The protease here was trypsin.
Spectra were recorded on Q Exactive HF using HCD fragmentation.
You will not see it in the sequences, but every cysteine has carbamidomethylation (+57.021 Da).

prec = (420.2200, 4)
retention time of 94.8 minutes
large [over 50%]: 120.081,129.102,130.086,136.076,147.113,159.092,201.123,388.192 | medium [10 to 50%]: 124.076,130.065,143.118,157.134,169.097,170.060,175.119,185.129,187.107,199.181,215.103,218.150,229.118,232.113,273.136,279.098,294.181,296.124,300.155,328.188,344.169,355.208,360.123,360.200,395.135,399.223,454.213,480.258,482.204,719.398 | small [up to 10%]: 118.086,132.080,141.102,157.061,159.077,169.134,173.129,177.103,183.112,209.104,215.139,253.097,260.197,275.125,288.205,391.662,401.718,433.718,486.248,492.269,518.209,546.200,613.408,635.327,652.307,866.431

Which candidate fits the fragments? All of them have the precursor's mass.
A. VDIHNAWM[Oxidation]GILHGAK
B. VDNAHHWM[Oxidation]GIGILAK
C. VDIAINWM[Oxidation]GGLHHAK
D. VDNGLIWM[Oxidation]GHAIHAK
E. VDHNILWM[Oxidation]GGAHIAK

VDIAINWM[Oxidation]GGLHHAK, option C. Ion matches (b and y): 4 for A, 3 for B, 11 for C, 4 for D and 3 for E.

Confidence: very high, 99%
Ions assigned:
147.113 → y1 +K
218.150 → y2 +A
355.208 → y3 +H
492.269 → y4 +H
719.398 → y7 +GGL
360.200 → y7(2+)
866.431 → y8 +M[Oxidation]
433.718 → y8(2+)
215.103 → b2 +VD
328.188 → b3 +I
399.223 → b4 +A
129.102 → y1-H2O
130.086 → y1-NH3
201.123 → y2-NH3
401.718 → y8-CH4SO(2+)
187.107 → a2
300.155 → internal DIA
159.092 → Imm-W